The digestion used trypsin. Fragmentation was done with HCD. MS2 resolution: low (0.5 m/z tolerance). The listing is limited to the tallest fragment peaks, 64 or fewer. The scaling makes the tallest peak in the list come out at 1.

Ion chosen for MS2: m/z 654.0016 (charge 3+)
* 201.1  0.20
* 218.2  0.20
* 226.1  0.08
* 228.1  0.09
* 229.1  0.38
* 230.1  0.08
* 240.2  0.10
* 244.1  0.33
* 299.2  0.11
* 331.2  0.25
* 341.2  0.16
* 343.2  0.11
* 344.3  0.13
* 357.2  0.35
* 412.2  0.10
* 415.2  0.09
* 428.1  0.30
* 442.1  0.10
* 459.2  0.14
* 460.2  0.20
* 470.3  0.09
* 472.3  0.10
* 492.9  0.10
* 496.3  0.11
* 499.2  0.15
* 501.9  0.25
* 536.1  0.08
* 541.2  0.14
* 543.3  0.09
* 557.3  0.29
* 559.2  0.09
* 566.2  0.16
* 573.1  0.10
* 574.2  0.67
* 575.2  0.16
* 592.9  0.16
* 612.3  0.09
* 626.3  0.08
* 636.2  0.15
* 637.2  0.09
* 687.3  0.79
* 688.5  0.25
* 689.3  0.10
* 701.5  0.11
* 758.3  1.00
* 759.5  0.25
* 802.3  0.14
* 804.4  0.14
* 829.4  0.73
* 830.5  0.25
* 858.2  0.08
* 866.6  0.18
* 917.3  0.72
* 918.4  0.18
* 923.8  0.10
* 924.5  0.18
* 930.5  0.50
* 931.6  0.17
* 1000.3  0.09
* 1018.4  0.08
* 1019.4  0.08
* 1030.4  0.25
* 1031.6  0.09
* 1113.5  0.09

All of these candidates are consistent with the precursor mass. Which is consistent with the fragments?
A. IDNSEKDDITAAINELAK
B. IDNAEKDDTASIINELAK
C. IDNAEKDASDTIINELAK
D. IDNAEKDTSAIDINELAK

Best fit: A

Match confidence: almost certain, 99%
Peak assignments:
218.2: y_2 +AK
331.2: y_3 +L
460.2: y_4 +E
574.2: y_5 +N
687.3: y_6 +I
758.3: y_7 +A
829.4: y_8 +A
415.2: y_8^2
930.5: y_9 +T
701.5: y_13^2
866.6: y_16^2 +NSE
923.8: y_17^2 +D
229.1: b_2 +ID
343.2: b_3 +N
559.2: b_5 +SE
802.3: b_7 +KD
917.3: b_8 +D
459.2: b_8^2
1030.4: b_9 +I
566.2: b_10^2 +T
541.2: b_5-H2O
592.9: b_11-H2O^2
201.1: a_2 or y_2-NH3
344.3: b_6^2 or y_6^2
557.3: y_5-NH3 or b_10-H2O^2
575.2: y_5 isotope
688.5: y_6 isotope
759.5: y_7 isotope
830.5: y_8 isotope
918.4: b_8 isotope
931.6: y_9 isotope
1031.6: b_9 isotope